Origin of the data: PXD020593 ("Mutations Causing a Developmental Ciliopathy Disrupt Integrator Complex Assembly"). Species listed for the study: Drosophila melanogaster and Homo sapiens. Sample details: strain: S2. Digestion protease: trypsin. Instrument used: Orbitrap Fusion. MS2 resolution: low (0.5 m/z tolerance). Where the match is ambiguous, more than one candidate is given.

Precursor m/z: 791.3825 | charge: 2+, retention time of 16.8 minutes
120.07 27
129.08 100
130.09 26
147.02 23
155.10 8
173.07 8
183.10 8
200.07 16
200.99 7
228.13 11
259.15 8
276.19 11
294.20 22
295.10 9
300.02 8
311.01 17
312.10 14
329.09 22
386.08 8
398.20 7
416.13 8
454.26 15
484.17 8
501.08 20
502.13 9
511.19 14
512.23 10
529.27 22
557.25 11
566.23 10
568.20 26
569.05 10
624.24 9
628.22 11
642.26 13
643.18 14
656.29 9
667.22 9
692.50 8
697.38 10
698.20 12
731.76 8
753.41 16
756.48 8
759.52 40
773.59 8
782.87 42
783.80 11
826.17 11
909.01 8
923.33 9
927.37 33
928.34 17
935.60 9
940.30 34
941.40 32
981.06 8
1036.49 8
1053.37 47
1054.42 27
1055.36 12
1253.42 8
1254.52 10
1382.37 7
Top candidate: KAESILNEENC[+57.0215]FK
P(correct): 99%
Mods: carbamidomethylation on C11; Formula: C67H108N18O24S; Intensity explained: 50%; Bond coverage: 10 of 12; Protein's organism: Drosophila melanogaster; Residues the ladder does not order: K1-A2
Marked peaks: F immonium at 120.07 | y1-H2O at 129.08 | y1 at 147.02 | b2-NH3 at 183.10 | b2 at 200.07 | y2-H2O at 276.19 | y2 at 294.20 | b3-H2O at 311.01 | b3 at 329.09 | b4-H2O at 398.20 | b4 at 416.13 | y3 at 454.26 | b5-H2O at 511.19 | b5 at 529.27 | y4 at 568.20 | y4 isotope at 569.05 | b6-H2O at 624.24 | b6 at 642.26 | b7 at 756.48 | y6 at 826.17 | y7-NH3 at 923.33 | y7 at 940.30 | y8 at 1053.37 | y8 isotope at 1054.42 | y10 at 1253.42